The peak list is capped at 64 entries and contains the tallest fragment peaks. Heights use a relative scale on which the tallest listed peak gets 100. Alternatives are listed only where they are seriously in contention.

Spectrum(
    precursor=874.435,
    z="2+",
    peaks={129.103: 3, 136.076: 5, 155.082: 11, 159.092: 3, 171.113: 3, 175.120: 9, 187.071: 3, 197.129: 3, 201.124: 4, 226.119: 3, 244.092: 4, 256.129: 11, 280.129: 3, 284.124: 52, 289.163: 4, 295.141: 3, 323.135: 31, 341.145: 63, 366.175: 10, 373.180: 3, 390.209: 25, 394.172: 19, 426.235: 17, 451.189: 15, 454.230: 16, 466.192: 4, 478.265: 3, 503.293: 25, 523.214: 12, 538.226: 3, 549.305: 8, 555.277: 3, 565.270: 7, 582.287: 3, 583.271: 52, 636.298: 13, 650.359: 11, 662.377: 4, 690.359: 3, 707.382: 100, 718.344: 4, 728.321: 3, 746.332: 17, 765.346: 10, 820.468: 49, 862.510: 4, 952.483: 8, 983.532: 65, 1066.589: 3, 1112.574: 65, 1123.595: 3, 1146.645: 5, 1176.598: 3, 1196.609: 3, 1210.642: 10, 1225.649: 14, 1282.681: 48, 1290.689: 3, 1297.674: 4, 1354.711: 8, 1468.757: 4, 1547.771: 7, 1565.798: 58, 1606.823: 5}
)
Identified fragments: {"323.135": "b4+", "394.172": "b5+", "451.189": "b6+", "1210.642": "y12+", "366.175": "a5+", "1354.711": "y14+", "549.305": "y5+", "1146.645": "y12-CH4SO+", "201.124": "y2-NH3+", "1297.674": "y13+", "862.510": "y8+", "478.265": "y4+", "538.226": "b7+", "295.141": "a4+", "1066.589": "y10+", "129.103": "y1-H2O+"}
Assignment: AN(-17.03)GPAGSSGGFSLLAM(+15.99)LAK
Probability correct: 35%
Measured neutral mass: 1746.855 Da

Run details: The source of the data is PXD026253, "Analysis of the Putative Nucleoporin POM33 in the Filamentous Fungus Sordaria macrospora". Sample origin: Sordaria macrospora. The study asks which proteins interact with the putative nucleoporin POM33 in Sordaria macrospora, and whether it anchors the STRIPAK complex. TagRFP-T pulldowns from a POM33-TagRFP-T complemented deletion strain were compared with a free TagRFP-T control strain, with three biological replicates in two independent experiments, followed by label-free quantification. Sample details: material: mycelium; medium: biomalt maize medium (BMM), liquid; time: 3 days growth; extract: anti-TagRFP-T pulldown, in-gel tryptic digest. The proteins underwent trypsin digestion. Tandem mass spectra were obtained on Q Exactive HF. Fragment m/z values are singly charged equivalents where a charge could be assigned, and as recorded otherwise.